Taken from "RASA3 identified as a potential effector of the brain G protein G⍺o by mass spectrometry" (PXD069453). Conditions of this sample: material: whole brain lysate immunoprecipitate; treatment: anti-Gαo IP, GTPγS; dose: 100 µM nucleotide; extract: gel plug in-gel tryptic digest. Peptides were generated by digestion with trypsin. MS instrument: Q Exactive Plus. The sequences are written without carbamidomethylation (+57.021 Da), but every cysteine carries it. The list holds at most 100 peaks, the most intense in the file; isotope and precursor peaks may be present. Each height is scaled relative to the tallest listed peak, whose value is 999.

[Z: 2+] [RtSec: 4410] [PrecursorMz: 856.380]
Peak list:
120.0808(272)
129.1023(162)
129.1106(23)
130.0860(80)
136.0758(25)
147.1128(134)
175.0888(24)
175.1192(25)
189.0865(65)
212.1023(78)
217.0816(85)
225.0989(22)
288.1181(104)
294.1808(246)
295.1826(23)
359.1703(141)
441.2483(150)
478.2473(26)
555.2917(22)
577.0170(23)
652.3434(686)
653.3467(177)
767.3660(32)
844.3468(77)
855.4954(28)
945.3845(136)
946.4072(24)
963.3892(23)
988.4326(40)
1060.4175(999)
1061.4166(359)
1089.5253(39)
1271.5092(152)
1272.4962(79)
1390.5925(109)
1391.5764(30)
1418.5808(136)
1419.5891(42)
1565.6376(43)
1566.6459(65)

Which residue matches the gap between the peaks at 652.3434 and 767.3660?
Measured gap 115.0226 versus residue mass 115.0269: a match to aspartate (D).

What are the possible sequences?
SEAAADREDDPNFFK - confident, 99%

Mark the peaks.
120.08: imm F
129.10: y1-H2O
130.09: y1-NH3
147.11: y1
189.09: a2
212.10: int(PN)
217.08: b2
288.12: b3
294.18: y2
295.18: y2+i
359.17: int(PNF)
441.25: y3
555.29: y4
652.34: y5
653.35: y5+i
767.37: y6
945.38: b9
1060.42: b10
1061.42: b10+i
1271.51: b12
1418.58: b13
1419.59: b13+i
1565.64: b14
1566.65: b14+i

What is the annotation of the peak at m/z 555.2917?
Peak m/z 555.2917 -> y4: the last 4 residues (NFFK), charge 1+.